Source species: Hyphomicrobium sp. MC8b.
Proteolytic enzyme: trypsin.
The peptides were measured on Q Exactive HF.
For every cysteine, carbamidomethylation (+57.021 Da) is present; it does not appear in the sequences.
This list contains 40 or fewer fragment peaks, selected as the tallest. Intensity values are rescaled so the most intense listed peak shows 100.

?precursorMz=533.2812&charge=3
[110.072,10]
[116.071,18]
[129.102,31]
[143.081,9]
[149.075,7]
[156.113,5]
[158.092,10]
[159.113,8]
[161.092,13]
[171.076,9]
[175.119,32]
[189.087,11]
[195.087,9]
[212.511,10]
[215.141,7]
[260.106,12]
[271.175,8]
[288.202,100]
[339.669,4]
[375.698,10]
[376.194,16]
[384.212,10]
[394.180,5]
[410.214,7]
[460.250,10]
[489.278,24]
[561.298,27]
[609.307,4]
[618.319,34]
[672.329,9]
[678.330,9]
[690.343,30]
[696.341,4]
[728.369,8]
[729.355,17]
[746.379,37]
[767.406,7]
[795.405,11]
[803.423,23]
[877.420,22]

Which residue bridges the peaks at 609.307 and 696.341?
Taking the difference yields 87.034, in agreement with serine (S), residue mass 87.032.

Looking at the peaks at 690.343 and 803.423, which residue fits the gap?
gap=113.080; residue=leucine or isoleucine (L/I); residue mass=113.084

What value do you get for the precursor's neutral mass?
The calculation (m/z − 1.00728) × 3 returns 1596.822 Da.

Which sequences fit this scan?
SKGHAQSVIETGDLR 0.99

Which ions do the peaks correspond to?
y2 at 288.202, y1 at 175.119, y6 at 690.343, y5 at 561.298, y7 at 803.423, b8 at 795.405, y4 at 460.250, y1-17 at 158.092, Imm-H at 110.072, b7-18 at 678.330, int GH at 195.087, y6-18 at 672.329, y2-17 at 271.175, b4 at 410.214, int GHAQ at 394.180, b7 at 696.341, b7-18^2 at 339.669, b6 at 609.307

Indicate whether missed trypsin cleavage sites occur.
The sequence shows 1: after K2.

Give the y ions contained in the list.
y1, y2, y4, y5, y6 and y7.